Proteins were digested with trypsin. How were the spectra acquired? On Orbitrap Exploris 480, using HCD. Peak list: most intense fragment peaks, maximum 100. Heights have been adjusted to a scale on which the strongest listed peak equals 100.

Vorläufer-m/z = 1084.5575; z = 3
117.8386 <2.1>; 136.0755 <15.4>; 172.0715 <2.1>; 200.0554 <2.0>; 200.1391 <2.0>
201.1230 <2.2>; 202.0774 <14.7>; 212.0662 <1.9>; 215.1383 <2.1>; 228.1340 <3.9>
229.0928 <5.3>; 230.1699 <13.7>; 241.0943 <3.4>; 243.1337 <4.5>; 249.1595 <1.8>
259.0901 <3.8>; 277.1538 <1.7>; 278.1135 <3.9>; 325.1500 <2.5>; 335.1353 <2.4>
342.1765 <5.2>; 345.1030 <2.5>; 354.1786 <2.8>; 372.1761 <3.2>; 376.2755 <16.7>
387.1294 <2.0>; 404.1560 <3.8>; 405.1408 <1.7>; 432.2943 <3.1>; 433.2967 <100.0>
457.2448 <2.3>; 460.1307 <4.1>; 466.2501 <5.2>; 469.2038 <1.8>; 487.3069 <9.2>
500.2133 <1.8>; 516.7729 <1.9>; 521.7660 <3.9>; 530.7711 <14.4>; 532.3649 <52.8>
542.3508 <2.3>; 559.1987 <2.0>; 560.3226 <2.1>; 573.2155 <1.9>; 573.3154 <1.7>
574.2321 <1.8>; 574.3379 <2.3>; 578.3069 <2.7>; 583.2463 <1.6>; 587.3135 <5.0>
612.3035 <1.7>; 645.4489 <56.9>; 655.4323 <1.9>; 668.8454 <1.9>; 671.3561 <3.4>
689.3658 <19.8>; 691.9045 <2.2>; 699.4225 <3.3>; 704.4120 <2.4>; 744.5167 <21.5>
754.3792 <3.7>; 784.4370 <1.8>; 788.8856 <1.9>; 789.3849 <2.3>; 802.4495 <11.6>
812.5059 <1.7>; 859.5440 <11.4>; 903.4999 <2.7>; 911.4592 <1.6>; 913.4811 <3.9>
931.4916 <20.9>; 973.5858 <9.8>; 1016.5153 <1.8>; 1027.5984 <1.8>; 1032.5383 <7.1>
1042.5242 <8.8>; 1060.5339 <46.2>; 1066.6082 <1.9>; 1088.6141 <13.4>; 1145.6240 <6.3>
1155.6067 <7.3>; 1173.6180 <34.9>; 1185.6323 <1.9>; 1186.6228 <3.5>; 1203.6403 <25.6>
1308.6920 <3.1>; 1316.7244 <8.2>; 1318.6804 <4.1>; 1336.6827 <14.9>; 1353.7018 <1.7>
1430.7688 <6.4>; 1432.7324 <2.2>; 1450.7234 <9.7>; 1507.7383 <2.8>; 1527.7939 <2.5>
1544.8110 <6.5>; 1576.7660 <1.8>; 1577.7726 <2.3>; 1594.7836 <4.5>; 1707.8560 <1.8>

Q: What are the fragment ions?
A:
y1 +K[TMT6plex]	376.2755
y2 +G	433.2967
y3 +V	532.3649
y4 +L	645.4489
y5 +V	744.5167
y6 +D	859.5440
y7 +N	973.5858
y8 +D	1088.6141
y9 +D	1203.6403
y10 +L	1316.7244
y11 +N	1430.7688
y12 +N	1544.8110
b2 +EK[TMT6plex]	487.3069
b3 +S	574.3379
b4 +D	689.3658
b5 +L	802.4495
b6 +E	931.4916
b6 2+	466.2501
b7 +E	1060.5339
b7 2+	530.7711
b8 +I	1173.6180
b8 2+	587.3135
b9 +Y	1336.6827
b9 2+	668.8454
b10 +N	1450.7234
b11 +G	1507.7383
b11 2+	754.3792
b12 +S	1594.7836
b13 +L	1707.8560
b14 2+ +N	911.4592
y9-H2O	1185.6323
y9-NH3	1186.6228
y12-NH3	1527.7939
b4-H2O	671.3561
b5-H2O	784.4370
b6-H2O	913.4811
b6-H2O 2+	457.2448
b7-H2O	1042.5242
b7-H2O 2+	521.7660
b8-H2O	1155.6067
b8-H2O 2+	578.3069
b9-H2O	1318.6804
b12-H2O	1576.7660
b12-H2O 2+	788.8856
b12-NH3 2+	789.3849
b16-NH3 2+	1016.5153
a6	903.4999
a7	1032.5383
a8	1145.6240
a9	1308.6920
int(NG)	172.0715
int(LN-CO)	200.1391
int(SL)	201.1230
int(LE-CO)	215.1383
int(LN)	228.1340
int(NN)	229.0928
int(LE)	243.1337
int(IY-CO)	249.1595
int(EE)	259.0901
int(IY)	277.1538
int(YN)	278.1135
int(YNG)	335.1353
int(LNN)	342.1765
int(DDN)	345.1030
int(LEE)	372.1761
int(DDND)	460.1307
int(K[TMT6plex]SD)	560.3226
immonium Y	136.0755
intact tag	230.1699
b12-H2O 13C	1577.7726

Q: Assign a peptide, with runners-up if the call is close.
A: EK[TMT6plex]SDLEEIYNGSLNNLDDNDVLVGK[TMT6plex]
Match confidence: 95%

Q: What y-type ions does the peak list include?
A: y1, y2, y3, y4, y5, y6, y7, y8, y9, y10, y11 and y12.

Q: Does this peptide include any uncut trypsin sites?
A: 1 missed: after K2.